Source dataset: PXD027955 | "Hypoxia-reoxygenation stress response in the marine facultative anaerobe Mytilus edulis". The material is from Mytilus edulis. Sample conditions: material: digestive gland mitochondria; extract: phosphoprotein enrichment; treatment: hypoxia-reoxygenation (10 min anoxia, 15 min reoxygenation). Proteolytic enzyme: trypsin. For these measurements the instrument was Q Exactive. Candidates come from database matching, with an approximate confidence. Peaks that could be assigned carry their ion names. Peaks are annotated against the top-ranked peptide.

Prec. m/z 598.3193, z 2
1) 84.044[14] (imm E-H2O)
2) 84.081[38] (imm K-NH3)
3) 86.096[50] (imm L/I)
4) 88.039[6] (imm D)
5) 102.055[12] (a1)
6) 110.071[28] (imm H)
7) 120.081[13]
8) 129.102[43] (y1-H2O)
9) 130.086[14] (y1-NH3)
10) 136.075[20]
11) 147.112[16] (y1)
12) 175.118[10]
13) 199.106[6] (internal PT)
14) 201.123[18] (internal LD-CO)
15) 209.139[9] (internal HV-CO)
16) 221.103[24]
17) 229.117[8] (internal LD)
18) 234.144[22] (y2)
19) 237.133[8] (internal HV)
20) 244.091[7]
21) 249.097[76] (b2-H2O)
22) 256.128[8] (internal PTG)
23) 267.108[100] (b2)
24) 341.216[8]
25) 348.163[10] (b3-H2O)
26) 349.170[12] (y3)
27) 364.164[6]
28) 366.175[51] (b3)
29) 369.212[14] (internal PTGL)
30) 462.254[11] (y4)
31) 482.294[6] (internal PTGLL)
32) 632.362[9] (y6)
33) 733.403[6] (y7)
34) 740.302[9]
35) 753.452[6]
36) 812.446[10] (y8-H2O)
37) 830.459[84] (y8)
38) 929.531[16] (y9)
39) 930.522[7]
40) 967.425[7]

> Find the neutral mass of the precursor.
1194.624 Da = 2 × (m/z − 1.00728).

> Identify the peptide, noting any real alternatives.
EHVPTGLLDSK, very strong

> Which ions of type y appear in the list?
y1, y2, y3, y4, y6, y7, y8 and y9.

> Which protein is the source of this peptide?
TROVE2 (MEDL_36844, A0A8S3SZ51), residues 193 to 203.

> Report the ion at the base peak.
The identity of the m/z 267.108 peak is b2: the first 2 residues (EH), charge 1+.